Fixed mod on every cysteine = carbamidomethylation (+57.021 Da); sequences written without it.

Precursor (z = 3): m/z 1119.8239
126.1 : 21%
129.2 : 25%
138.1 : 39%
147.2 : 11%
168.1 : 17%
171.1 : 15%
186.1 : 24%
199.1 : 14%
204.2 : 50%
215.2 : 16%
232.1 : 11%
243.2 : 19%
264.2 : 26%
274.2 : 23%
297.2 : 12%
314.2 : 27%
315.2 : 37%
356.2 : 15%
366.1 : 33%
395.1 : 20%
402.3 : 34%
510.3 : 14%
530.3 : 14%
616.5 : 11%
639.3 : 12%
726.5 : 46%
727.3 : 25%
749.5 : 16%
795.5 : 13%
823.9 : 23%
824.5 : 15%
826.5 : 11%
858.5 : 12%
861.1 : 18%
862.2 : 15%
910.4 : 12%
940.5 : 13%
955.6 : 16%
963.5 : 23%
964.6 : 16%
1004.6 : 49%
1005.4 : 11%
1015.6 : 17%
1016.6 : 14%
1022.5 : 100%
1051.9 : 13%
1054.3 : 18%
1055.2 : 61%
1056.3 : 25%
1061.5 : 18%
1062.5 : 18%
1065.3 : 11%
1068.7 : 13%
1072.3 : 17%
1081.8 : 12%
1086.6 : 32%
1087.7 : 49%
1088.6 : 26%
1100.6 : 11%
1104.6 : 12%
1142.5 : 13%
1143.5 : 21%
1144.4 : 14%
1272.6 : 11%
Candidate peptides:
1. LELDGEKETAPEEPGS(+79.97)PAKS(+79.97)APAS(+79.97)PVQSPAK (98%)
Calculated mass: 3356.4503 Da
Matched intensity: 27%
Cleavages seen: 10 of 30
Protein match: Beta-adducin (ADD2, P35612)
Species: Homo sapiens
Stretches of unproven order: L1-E2, D4-T9, P11-A21, P22-S24, P25-V26, P29-A30
Peak labels:
147.2: y(1)
215.2: a(2)
243.2: b(2)
297.2: y(3)-H2O
315.2: y(3)
356.2: b(3)
402.3: y(4)
510.3: b(5)-H2O
530.3: y(5)
726.5: y(7)
727.3: y(7) 13C
795.5: y(8)-H3PO4
963.5: y(10)-H3PO4
1015.6: b(9)
1016.6: b(9) 13C
1061.5: y(10)
1086.6: b(10)
1104.6: b(20)-H2O++

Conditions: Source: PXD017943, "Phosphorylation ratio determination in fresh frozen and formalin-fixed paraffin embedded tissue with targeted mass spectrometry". Sample origin: Homo sapiens. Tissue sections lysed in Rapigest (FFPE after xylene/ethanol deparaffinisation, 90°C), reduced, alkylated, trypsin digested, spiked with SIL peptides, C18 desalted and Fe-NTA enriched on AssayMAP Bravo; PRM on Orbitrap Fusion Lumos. Conditions of this sample: material: fresh frozen brain tissue; clinical group: normal brain. The data come from Orbitrap Fusion Lumos. Fragment tolerance: 0.5 m/z.